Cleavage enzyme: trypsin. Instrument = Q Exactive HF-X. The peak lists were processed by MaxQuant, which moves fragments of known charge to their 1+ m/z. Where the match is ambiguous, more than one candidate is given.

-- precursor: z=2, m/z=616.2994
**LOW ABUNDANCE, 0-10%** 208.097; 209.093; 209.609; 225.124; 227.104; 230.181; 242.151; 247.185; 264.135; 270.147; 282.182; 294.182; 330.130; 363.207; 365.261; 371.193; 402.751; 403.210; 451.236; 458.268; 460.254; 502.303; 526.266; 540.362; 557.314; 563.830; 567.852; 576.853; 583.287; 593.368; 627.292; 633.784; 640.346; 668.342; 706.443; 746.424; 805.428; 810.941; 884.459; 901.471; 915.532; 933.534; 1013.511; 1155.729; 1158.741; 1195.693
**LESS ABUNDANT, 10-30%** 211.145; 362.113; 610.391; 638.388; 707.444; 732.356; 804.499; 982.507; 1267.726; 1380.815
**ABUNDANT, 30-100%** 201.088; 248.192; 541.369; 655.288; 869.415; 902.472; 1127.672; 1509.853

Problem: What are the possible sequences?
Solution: {"AEEPPS(ph)PPVPK(+4)": 0.99}

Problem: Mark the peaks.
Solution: 902.472 y8, 201.088 b2, 248.192 y2, 541.369 y5, 655.288 internal PPS(ph)PPV, 707.444 y7-98, 610.391 y6-98, 804.499 y8-98, 362.113 internal PPS(ph), 805.428 y7, 209.093 internal EP-18, 294.182 internal PPV, 402.751 y8-98^2, 933.534 y9-98, 230.181 y2-18, 227.104 internal EP, 884.459 y8-18, 330.130 b3, 1013.511 y9-18, 403.210 y7^2

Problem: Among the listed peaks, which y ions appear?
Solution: y2, y5, y7 and y8.

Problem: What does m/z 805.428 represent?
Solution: m/z 805.428 is identified as y7, representing the last 7 residues (PSPPVPK), charge 1+.

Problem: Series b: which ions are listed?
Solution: b2 and b3.